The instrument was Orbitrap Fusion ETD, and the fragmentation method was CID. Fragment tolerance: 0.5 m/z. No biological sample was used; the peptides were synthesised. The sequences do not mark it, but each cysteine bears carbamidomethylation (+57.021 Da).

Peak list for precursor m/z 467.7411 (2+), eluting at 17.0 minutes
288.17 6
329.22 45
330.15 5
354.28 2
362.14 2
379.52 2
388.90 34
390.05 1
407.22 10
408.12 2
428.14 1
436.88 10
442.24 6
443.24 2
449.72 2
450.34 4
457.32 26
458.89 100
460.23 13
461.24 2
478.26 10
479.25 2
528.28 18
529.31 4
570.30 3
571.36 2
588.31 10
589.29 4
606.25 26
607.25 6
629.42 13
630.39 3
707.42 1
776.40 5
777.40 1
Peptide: GTFTAQPGR
Probability correct: 99%
Modifications: none | Calculated monoisotopic mass: 933.4668 Da | Error: +0.9 ppm | Cleavages seen: 5 of 8 | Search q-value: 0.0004 | Neutral mass: 933.468 Da | Order not shown by the fragments: G1-T2, P7-R9
Annotation:
458.89	p-H2O++
329.22	y3
388.90	y7++
457.32	y4
606.25	b6
528.28	y5
460.23	b5-H2O
629.42	y6
478.26	b5
588.31	b6-H2O
407.22	b4
288.17	b3-H2O
607.25	b6 M+1
776.40	y7
529.31	y5 M+1
450.34	a5
630.39	y6 M+1
479.25	b5 M+1
408.12	b4 M+1
461.24	b5-H2O M+1
777.40	y7 M+1